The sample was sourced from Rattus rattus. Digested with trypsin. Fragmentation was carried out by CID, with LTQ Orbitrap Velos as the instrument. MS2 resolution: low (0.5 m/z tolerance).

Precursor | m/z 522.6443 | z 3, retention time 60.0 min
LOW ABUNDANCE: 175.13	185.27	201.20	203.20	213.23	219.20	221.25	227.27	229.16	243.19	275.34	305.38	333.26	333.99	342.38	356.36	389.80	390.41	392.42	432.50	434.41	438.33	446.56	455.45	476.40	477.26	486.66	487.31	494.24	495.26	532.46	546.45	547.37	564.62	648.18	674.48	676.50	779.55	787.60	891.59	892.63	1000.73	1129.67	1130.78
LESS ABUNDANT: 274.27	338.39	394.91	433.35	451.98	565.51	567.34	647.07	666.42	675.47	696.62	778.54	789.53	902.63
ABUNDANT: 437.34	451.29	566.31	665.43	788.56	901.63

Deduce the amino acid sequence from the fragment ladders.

The precursor's neutral mass is 1564.911 Da, given m/z 522.6443 and charge 3+.

In the y series, reading runs from the C-terminus and begins at water plus a proton (19.018):
y1 175.13: +156.11 = R
y2 274.27: +99.14 = V
y3 437.34: +163.07 = Y
y4 566.31: +128.97 = E
y5 665.43: +99.12 = V
y6 778.54: +113.11 = L/I
y7 891.59: +113.05 = L/I
MH+ minus the last y ion: 674.33 = a gap that this step does not resolve

Starting from a proton (1.007), the b series reads from the N-terminus:
b1 433.35: +432.34 = Q with the terminal +304.21
b2 546.45: +113.10 = L/I
b3 675.47: +129.02 = E
b4 788.56: +113.09 = L/I
b5 901.63: +113.07 = L/I
b6 1000.73: +99.10 = V
b7 1129.67: +128.94 = E
Subtracting water and the last b ion from MH+: 418.24 = a gap that this step does not resolve

The match is the peptide (itraq8)-QLELLVEYVR. Its calculated mass is 1564.913 Da. The steps do not tell L from I, so the letters chosen there are not shown by the ladders.

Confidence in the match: high
Annotated peaks: 175.13 (y1+), 274.27 (y2+), 437.34 (y3+), 219.20 (y3++), 566.31 (y4+), 665.43 (y5+), 333.26 (y5++), 778.54 (y6+), 389.80 (y6++), 891.59 (y7+), 446.56 (y7++), 433.35 (b1+), 546.45 (b2+), 675.47 (b3+), 338.39 (b3++), 788.56 (b4+), 394.91 (b4++), 901.63 (b5+), 451.29 (b5++), 1000.73 (b6+), 1129.67 (b7+), 565.51 (b7++), 647.07 (b8++), 696.62 (b9++), 434.41 (b1+ iso1), 438.33 (y3+ iso1), 547.37 (b2+ iso1), 666.42 (y5+ iso1), 676.50 (b3+ iso1), 779.55 (y6+ iso1), 789.53 (b4+ iso1), 892.63 (y7+ iso1), 902.63 (b5+ iso1), 1130.78 (b7+ iso1)